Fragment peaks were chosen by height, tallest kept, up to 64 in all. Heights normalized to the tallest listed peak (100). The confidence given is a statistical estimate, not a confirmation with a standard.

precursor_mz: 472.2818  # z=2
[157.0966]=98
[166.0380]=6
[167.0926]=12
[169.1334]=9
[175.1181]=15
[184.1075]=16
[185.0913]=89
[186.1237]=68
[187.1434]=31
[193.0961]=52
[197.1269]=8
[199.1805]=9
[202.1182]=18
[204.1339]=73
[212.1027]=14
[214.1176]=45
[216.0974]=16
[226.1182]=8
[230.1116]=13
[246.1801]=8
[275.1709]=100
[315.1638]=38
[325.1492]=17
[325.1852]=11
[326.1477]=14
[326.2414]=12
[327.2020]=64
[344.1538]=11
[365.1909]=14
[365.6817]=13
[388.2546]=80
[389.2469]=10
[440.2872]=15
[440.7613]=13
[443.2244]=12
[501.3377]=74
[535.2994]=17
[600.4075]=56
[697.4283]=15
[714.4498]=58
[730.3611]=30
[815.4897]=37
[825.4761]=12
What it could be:
1. [+57.0215]-ATNVLLAGK [0.85]
PTMs: carbamidomethylation on the N-terminus | Mass error: -0.8 ppm | Bonds covered: 7 of 8 | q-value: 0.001 | Neutral mass: 942.549 Da | Order not fixed by the main ion series: G8-K9
Matched peaks: 275.1709 y3, 388.2546 y4, 501.3377 y5, 204.1339 y2, 186.1237 y2-H2O, 327.2020 int NVL, 714.4498 y7, 600.4075 y6, 214.1176 int NV, 315.1638 int TNV, 815.4897 y8, 202.1182 a2, 216.0974 int TN, 440.2872 int NVLL, 697.4283 y7-NH3, 326.1477 b3-H2O, 212.1027 b2-H2O, 230.1116 b2, 326.2414 int VLL, 443.2244 b4, 344.1538 b3

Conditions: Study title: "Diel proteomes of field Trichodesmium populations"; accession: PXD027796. Protease for the digest: trypsin. Which instrument? Q Exactive HF.